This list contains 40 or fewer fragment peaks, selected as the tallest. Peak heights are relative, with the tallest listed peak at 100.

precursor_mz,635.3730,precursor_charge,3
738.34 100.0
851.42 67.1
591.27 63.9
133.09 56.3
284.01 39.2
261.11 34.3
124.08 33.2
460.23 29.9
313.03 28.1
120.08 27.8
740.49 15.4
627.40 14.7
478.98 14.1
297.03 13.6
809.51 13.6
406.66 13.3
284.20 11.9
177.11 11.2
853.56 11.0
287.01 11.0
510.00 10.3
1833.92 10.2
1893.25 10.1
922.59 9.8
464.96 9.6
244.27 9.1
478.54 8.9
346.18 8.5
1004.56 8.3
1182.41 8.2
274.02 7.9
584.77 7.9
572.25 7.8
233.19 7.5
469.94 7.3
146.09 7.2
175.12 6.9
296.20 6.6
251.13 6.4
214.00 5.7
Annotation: y_6 = 738.34, y_7 = 851.42, y_5 = 591.27, y_4 = 460.23, imm. F = 120.08, b_7 = 740.49, b_6 = 627.40, b_3 = 284.20, b_8 = 853.56, b_9-H2O = 922.59, y_3 = 346.18, y_1 = 175.12
Likeliest peptide: LGLLMVLLSIIFMNGNR (confidence 0.99)
Mods: none
Elemental formula: C87H150N22O21S2
Theoretical neutral mass: 1903.0787 Da
Mass error: +9.7 ppm
Share of listed intensity explained: 47%
Bond coverage: 10 of 16
Protein: Melanoma-associated antigen D2 (MAGED2, Q9UNF1)
Location: 369-385
Species: Homo sapiens
Measured neutral mass: 1903.097 Da
Residues the ladder does not order: L1-L3, L4-V6, S9-I10, G15-N16

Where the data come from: Species of origin: Homo sapiens. Protein digestion was performed with trypsin. Fragmentation was carried out by HCD.